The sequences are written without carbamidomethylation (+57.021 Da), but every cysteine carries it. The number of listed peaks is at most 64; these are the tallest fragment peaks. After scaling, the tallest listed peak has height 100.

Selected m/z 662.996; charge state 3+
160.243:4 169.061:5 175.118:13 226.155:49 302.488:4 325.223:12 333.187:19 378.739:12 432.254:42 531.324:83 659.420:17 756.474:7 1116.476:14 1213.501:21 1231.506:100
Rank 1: EGEIVRDDSDDPKVVGTR
Certainty: 0.90
Chemical formula: C81H135N25O33 | Calculated mass: 1985.9654 Da | Explained intensity: 98% | Bonds covered: 7 of 17 | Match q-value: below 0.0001 | Neutral mass: 1985.966 Da
Fragment annotation:
160.243 4 none
169.061 5 b2-H2O
175.118 13 y1
226.155 49 internal PK
302.488 4 none
325.223 12 internal PKV
333.187 19 y3
378.739 12 y7^2
432.254 42 y4
531.324 83 y5
659.420 17 y6
756.474 7 y7
1116.476 14 b10
1213.501 21 b11-H2O
1231.506 100 b11

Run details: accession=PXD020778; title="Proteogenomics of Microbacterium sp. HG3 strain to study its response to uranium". Organism of origin: Microbacterium sp. Digestion of the proteins employed trypsin. Instrument | Q Exactive HF.